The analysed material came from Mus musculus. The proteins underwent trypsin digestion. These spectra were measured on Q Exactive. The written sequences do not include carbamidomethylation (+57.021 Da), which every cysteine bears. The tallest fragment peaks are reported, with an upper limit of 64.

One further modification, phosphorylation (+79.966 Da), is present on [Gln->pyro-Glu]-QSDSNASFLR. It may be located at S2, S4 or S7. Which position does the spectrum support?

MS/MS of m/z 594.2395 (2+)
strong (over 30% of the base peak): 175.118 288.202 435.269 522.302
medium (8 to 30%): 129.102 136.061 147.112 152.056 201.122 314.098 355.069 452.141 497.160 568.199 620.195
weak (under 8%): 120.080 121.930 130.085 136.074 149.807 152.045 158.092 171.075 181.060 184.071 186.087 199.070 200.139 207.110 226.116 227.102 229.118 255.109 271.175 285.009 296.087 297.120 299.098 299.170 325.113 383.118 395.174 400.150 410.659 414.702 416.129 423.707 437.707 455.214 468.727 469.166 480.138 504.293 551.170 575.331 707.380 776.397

The assignment to S4 agrees with b2 at 199.070 and b3 at 314.098, while the assignment to S2 does not. A fit to y4 at 522.302 and y6 at 707.380 is obtained with S4 and not with S7. S4 is the modified position, so the peptide reads [Gln->pyro-Glu]-QSDS[Phospho]NASFLR.

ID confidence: 0.99
Fragment ions: 175.12 y1; 288.20 y2; 435.27 y3; 522.30 y4; 707.38 y6; 199.07 b2; 314.10 b3; 158.09 y1-NH3; 271.18 y2-NH3; 504.29 y4-H2O; 575.33 y5-H2O; 776.40 y7-H3PO4; 181.06 b2-H2O; 296.09 b3-H2O; 383.12 b4-H3PO4; 497.16 b5-H3PO4; 568.20 b6-H3PO4; 171.08 a2; 186.09 int. NA; 120.08 F immonium